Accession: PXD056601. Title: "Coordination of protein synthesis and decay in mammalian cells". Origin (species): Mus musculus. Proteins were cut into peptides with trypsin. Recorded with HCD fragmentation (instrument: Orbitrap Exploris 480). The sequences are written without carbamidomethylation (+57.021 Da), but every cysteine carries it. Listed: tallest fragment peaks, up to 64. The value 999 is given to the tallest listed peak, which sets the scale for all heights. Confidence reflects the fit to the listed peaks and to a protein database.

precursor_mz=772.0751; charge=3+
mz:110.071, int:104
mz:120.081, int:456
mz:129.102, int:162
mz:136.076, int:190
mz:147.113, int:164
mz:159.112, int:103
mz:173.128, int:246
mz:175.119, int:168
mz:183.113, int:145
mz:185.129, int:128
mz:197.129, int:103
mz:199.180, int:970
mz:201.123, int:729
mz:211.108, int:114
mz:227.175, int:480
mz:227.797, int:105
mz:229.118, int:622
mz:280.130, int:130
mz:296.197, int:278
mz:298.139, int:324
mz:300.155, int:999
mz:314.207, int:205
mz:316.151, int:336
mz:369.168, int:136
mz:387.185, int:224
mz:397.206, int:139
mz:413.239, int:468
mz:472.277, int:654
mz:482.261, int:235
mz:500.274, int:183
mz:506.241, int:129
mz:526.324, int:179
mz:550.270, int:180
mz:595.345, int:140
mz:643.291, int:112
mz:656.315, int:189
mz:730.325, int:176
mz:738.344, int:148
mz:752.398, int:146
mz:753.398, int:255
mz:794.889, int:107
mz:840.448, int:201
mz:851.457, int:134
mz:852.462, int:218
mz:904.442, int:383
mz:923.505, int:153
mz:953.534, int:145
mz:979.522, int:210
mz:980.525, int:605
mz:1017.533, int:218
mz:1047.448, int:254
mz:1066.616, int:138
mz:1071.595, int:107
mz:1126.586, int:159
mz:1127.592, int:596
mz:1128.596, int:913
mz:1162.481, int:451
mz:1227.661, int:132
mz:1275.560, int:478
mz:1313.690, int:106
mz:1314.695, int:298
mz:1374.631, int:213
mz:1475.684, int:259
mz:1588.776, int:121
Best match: LLSLDALLTVIDSTESHCQAK [90%]
Mods: only the fixed ones
Calculated monoisotopic mass: 2313.1886 Da
Error: +6.4 ppm
Intensity explained: 46%
Bonds covered: 12 of 20
Source protein: Golgi-specific brefeldin A-resistance guanine nucleotide exchange factor 1 (Gbf1, Q6DFZ1)
Protein positions: 575-595
Measured neutral mass: 2313.203 Da
Peptide ends: one end was not made by the enzyme
Matched peaks:
110.071	H immonium
129.102	y1-H2O
147.113	y1
199.180	a2
201.123	y2-NH3
227.175	b2
296.197	b3-H2O
298.139	internal SLD-H2O
300.155	internal LDA
314.207	b3
316.151	internal SLD
387.185	internal SLDA
413.239	internal LDAL
506.241	y4
595.345	b6-H2O
643.291	y5
730.325	y6
738.344	y13(2+)
794.889	y14(2+)
1047.448	y9
1162.481	y10
1275.560	y11
1374.631	y12
1475.684	y13
1588.776	y14